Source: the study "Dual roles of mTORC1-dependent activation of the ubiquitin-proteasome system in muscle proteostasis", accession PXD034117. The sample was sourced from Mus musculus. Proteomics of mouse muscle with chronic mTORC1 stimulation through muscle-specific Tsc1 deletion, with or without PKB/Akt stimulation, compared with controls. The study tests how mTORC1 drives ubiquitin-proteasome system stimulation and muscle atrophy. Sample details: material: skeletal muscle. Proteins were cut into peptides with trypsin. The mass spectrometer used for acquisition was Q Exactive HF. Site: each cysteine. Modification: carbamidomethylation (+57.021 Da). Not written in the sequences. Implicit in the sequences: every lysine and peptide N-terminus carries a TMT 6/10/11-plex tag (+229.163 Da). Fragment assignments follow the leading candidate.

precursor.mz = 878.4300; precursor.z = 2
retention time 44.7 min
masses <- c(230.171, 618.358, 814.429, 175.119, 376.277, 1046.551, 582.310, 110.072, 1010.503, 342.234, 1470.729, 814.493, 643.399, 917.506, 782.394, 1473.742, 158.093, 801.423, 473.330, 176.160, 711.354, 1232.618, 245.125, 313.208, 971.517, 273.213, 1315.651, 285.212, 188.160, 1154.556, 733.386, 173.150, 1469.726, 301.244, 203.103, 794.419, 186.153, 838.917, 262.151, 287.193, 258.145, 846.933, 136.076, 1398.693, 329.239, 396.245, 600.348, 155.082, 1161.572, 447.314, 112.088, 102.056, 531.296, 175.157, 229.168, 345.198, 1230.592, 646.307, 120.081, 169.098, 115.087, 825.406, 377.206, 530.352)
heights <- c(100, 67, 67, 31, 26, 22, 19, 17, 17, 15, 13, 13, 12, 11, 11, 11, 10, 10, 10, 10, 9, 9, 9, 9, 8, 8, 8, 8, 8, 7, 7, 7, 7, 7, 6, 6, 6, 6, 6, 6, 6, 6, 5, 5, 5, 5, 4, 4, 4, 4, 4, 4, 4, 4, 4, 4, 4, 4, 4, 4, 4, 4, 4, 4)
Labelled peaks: [(175.119, "y1 +R"), (262.151, "y2 +S"), (618.358, "y6"), (733.386, "y7 +D"), (917.506, "y9 +AL"), (1046.551, "y10 +E"), (1161.572, "y11 +D"), (1232.618, "y12 +A"), (377.206, "b1 +M[Oxidation]"), (158.093, "y1-NH3"), (245.125, "y2-NH3"), (600.348, "y6-H2O"), (1315.651, "y13-CH4SO"), (646.307, "b4-CH4SO"), (258.145, "internal SGL"), (102.056, "immonium E"), (112.088, "immonium R-NH3"), (230.171, "intact tag")]
Top candidate: M[Oxidation]M[Oxidation]ADEALDSGLVSR [very high]
Chemical formula: C68[13C]4H123N18[15N]O27S2; Precursor mass error: +4.1 ppm; Intensity explained: 42%; Cleavages seen: 9 of 13; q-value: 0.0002; Organism: Mus musculus; Observed mass: 1754.845 Da; Residues whose order the peaks leave open: A6-L7, S9-V12